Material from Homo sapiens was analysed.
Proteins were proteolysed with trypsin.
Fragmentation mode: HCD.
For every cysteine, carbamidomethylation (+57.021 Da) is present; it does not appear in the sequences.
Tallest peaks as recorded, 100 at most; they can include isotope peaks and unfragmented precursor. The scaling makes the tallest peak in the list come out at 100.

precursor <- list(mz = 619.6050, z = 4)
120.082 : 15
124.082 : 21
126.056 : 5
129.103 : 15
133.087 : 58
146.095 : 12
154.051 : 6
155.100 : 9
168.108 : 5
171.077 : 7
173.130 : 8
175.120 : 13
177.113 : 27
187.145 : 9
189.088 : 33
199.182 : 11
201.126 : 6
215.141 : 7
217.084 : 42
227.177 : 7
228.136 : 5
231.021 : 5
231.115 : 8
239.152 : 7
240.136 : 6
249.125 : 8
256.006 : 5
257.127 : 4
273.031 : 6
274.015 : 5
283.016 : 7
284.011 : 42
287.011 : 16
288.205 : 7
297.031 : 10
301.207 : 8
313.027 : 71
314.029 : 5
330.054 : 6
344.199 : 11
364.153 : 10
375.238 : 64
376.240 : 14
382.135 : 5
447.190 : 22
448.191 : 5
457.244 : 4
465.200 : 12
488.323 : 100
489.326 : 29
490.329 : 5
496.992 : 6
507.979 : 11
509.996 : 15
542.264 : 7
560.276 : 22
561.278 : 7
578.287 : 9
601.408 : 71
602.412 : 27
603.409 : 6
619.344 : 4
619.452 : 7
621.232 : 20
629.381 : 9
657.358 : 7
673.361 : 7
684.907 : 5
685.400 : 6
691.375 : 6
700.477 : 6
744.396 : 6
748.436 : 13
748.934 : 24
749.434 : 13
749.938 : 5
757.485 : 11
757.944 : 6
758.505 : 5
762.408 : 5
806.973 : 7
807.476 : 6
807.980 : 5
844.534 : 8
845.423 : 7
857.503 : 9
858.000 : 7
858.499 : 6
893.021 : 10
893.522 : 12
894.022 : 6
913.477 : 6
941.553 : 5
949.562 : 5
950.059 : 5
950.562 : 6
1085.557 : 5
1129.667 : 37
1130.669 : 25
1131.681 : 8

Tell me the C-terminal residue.
R = arginine.

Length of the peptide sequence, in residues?
23 residues in total.

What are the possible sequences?
1. SEFTILATVQQKPSTSGVILSIR - firm

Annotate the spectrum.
{"120.08": "Imm-F", "173.13": "internal-TV-CO", "175.12": "y(1)", "187.15": "internal-TI-CO", "189.09": "a(2)", "199.18": "internal-IL-CO", "201.13": "internal-TV", "215.14": "internal-TI", "217.08": "b(2)", "227.18": "internal-IL", "228.14": "internal-VQ", "231.12": "internal-FT-H2O", "249.13": "internal-FT", "257.13": "internal-QQ", "288.21": "y(2)", "301.21": "y(5)²⁺", "364.15": "b(3)", "375.24": "y(3)", "376.24": "y(3) iso1", "447.19": "b(4)-H2O", "448.19": "b(4)-H2O iso1", "457.24": "internal-TVQQ", "465.20": "b(4)", "488.32": "y(4)", "489.33": "y(4) iso1", "490.33": "y(4) iso2", "560.28": "b(5)-H2O", "561.28": "b(5)-H2O iso1", "578.29": "b(5)", "601.41": "y(5)", "602.41": "y(5) iso1", "629.38": "y(12)²⁺", "673.36": "b(6)-H2O", "684.91": "y(13)-NH3²⁺", "691.38": "b(6)", "700.48": "y(6)", "744.40": "b(7)-H2O", "748.44": "y(14)-H2O²⁺", "748.93": "y(14)-NH3²⁺", "749.43": "y(14)-NH3²⁺ iso1", "749.94": "y(14)-NH3²⁺ iso2", "762.41": "b(7)", "806.97": "y(15)²⁺", "807.48": "y(15)²⁺ iso1", "807.98": "y(15)²⁺ iso2", "844.53": "y(8)", "857.50": "y(16)²⁺", "858.00": "y(16)²⁺ iso1", "858.50": "y(16)²⁺ iso2", "893.02": "y(17)²⁺", "893.52": "y(17)²⁺ iso1", "894.02": "y(17)²⁺ iso2", "949.56": "y(18)²⁺", "950.06": "y(18)²⁺ iso1", "950.56": "y(18)²⁺ iso2", "1129.67": "y(11)", "1130.67": "y(11) iso1", "1131.68": "y(11) iso2"}